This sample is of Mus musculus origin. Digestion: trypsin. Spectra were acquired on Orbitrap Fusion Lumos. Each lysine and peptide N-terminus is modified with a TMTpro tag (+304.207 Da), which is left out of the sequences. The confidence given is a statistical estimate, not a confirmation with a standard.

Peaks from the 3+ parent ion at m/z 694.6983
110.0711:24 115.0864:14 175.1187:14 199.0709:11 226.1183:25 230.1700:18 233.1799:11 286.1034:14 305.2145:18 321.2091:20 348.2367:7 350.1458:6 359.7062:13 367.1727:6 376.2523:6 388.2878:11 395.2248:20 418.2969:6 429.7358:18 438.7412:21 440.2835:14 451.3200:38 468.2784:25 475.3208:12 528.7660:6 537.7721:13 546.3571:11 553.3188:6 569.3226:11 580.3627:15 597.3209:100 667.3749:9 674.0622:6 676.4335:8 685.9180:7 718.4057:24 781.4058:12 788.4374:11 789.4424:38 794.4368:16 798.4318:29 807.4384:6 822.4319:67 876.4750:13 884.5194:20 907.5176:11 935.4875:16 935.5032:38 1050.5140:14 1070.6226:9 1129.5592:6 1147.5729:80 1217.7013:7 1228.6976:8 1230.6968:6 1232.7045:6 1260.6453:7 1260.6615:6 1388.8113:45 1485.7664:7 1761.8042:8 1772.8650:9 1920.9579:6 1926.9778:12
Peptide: YEPQLPDHW(+31.99)EK (90%)
Formula: C83[13C]14H142N18[15N]4O28; Theoretical neutral mass: 2081.0715 Da; Error: +0.8 ppm; From protein: Laminin subunit beta-1 (Lamb1, P02469); Residues: 616-626; Observed mass: 2081.073 Da; Residues the ladder does not order: P3-Q4, L5-P6
Annotated peaks:
- 110.0711: Imm-H
- 226.1183: int PQ
- 305.2145: whole tag
- 350.1458: int PDH
- 440.2835: a1
- 451.3200: y1
- 468.2784: b1
- 569.3226: a2
- 580.3627: y2
- 597.3209: b2
- 781.4058: y3-NH3
- 794.4368: a4
- 798.4318: y3
- 822.4319: b4
- 935.4875: y4
- 1050.5140: y5
- 1129.5592: y6-H2O
- 1260.6615: y7
- 1485.7664: y9